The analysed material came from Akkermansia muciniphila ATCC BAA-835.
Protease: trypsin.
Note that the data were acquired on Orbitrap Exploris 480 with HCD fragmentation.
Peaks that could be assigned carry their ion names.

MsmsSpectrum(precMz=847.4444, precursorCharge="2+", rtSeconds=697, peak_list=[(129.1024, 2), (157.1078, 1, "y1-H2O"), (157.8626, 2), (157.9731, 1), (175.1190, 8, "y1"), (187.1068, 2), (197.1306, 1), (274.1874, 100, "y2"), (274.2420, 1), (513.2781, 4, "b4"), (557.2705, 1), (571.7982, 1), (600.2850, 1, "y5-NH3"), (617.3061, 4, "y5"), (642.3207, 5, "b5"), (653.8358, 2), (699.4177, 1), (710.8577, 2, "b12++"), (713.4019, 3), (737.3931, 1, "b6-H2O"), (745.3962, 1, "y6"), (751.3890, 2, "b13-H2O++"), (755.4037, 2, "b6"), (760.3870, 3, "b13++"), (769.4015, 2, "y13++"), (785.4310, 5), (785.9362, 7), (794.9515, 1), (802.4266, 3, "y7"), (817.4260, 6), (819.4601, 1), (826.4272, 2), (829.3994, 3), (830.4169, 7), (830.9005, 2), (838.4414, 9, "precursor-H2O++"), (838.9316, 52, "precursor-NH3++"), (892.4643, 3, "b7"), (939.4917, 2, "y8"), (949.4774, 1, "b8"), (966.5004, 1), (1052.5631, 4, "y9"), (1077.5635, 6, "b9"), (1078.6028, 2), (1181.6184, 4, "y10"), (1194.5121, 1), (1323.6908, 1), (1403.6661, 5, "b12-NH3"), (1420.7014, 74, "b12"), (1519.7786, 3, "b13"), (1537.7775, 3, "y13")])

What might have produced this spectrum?
RLNEEIHGKPMDVR
Posterior probability: 0.99